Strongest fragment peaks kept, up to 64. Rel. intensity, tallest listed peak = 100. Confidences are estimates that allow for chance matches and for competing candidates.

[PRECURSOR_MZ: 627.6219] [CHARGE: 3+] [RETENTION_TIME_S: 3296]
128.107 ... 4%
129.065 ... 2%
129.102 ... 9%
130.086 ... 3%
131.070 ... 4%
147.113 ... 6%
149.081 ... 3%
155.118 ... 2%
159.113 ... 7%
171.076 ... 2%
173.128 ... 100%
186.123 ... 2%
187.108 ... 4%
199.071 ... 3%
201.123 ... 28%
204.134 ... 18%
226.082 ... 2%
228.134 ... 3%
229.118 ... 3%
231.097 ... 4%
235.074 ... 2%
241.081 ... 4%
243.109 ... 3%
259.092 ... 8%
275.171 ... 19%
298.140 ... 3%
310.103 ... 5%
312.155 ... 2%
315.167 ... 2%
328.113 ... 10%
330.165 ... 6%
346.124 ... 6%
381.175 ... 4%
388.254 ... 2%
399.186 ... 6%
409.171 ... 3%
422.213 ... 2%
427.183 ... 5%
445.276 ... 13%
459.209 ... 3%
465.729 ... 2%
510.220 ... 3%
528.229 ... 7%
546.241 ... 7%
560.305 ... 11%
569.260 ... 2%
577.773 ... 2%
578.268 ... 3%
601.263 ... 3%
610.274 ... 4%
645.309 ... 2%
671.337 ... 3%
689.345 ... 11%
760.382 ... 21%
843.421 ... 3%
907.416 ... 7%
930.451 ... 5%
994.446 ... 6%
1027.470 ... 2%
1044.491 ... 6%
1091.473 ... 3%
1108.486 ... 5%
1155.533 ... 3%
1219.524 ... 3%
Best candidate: TVEESVQNSM(ox)AEDGLAGK
Match confidence: 0.99
Chemical formula: C75H125N21O33S
Monoisotopic mass: 1879.8469 Da
Share of listed intensity explained: 82%
Backbone bonds with an ion: 16 of 17
Measured neutral mass: 1879.844 Da
Interpreted peaks: 173.128 a2, 201.123 b2, 760.382 y8, 275.171 y3, 204.134 y2, 445.276 y5, 689.345 y7, 560.305 y6, 328.113 EES-H2O internal, 129.102 y1-H2O, 259.092 EE internal, 528.229 b5-H2O, 907.416 y9, 546.241 b5, 147.113 y1, 1044.491 y11-CH4SO, 994.446 y10, 330.165 b3, 346.124 EES internal, 930.451 y10-CH4SO, 1108.486 y11, 241.081 EE-H2O internal, 187.108 y2-NH3, 231.097 EE-CO internal, 130.086 y1-NH3, 843.421 y9-CH4SO, 228.134 VQ internal, 1219.524 y12-NH3, 671.337 y7-H2O, 229.118 VE internal, 459.209 b4, 243.109 QN internal, 1091.473 y11-NH3, 235.074 SM(ox) internal, 388.254 y4, 645.309 b6, 315.167 SVQ internal, 312.155 b3-H2O, 129.065 AG internal, 186.123 y2-H2O

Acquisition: The sample was obtained from Marchantia polymorpha. Digest: trypsin. Which instrument and fragmentation? Orbitrap Exploris 480 and HCD.